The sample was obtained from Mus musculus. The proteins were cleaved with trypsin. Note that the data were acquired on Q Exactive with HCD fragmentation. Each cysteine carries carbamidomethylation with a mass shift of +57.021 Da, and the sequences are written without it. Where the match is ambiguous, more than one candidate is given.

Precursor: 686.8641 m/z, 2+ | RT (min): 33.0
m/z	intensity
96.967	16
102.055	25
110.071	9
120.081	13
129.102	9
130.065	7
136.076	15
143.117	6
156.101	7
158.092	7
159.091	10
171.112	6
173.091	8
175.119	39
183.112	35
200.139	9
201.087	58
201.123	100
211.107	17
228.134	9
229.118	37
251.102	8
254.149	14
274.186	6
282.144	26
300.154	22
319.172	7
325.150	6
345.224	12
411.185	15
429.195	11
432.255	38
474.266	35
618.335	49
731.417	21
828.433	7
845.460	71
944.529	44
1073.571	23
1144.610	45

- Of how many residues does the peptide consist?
  12 residues.

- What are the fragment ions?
  m/z 102.055: a1
m/z 143.117: VA-CO internal
m/z 158.092: y1-NH3
m/z 159.091: imm W
m/z 171.112: VA internal
m/z 173.091: AE-CO internal
m/z 175.119: y1
m/z 200.139: NL-CO internal
m/z 201.087: AE internal
m/z 201.123: a2
m/z 211.107: b2-H2O
m/z 228.134: NL internal
m/z 229.118: b2
m/z 274.186: y2
m/z 282.144: b3-H2O
m/z 300.154: b3
m/z 411.185: b4-H2O
m/z 429.195: b4
m/z 432.255: y4
m/z 618.335: y5
m/z 731.417: y6
m/z 828.433: y7-NH3
m/z 845.460: y7
m/z 944.529: y8
m/z 1073.571: y9
m/z 1144.610: y10

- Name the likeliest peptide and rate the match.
  EVAEVNLWGTVR
Probability: 99%

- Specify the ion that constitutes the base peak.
  What appears at m/z 201.123 is a2, namely the first 2 residues (EV), charge 1+, minus CO.

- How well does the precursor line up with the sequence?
  The computed m/z is 686.8646; the error is therefore -0.7 ppm.